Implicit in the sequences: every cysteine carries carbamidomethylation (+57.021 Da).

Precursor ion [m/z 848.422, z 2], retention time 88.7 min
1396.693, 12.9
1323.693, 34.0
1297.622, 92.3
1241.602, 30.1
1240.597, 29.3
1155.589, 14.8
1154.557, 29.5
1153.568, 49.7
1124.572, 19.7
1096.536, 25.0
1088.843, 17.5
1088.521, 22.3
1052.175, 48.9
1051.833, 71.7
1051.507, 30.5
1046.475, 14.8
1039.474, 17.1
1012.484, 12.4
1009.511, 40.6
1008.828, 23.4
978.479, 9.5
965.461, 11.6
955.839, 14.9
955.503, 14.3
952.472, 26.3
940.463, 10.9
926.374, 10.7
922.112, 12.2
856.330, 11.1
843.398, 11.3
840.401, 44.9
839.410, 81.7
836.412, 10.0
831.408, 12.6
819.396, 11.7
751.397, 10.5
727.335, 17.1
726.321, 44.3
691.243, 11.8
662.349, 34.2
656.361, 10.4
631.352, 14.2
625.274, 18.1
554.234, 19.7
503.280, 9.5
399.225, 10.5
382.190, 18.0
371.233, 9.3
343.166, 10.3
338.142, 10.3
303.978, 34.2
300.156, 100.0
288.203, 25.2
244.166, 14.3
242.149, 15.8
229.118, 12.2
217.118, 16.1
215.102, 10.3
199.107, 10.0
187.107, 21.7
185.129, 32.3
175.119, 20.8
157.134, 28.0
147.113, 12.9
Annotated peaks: none
Proposed sequence: no confident match

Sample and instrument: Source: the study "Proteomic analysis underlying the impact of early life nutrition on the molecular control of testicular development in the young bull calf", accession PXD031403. Origin (species): Bos taurus. Experimental condition: material: testes parenchyma. The proteins underwent trypsin digestion. Setup: Q Exactive, HCD.